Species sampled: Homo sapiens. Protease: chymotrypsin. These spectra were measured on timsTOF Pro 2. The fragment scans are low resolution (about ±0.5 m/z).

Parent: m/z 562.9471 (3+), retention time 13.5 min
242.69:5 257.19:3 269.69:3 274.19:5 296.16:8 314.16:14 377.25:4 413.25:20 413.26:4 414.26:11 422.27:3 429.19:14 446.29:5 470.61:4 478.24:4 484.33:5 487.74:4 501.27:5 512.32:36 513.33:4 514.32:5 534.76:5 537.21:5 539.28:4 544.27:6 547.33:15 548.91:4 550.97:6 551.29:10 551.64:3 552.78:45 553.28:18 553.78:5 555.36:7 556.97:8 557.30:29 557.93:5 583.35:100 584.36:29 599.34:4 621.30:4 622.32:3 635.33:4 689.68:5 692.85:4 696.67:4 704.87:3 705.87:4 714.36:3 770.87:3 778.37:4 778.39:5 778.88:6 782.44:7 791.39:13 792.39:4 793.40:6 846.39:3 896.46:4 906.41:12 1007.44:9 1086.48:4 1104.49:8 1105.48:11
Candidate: RQQVAPTDDETGKEL (99%)
Mods: none
Molecular formula: C69H115N21O28
Explained intensity: 60%
Backbone bonds with an ion: 9 of 14
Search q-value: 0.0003
Organism: Homo sapiens
Neutral mass: 1685.819 Da
Specificity: one end was not made by the enzyme
Stretches of unproven order: R1-Q3, D9-E10, G12-E14
Annotated peaks:
- y5(2+), 274.19
- b3, 413.25
- y4-NH3, 429.19
- y4, 446.29
- b4, 512.32
- b4 13C, 513.33
- y5, 547.33
- y10(2+), 552.78
- parent-H2O(3+), 557.30
- b5, 583.35
- b5 13C, 584.36
- b11(2+), 621.30
- b14(2+), 778.39
- y7, 791.39
- y7 13C, 792.39
- b8, 896.46
- y8, 906.41
- y9, 1007.44
- y10-H2O, 1086.48
- y10, 1104.49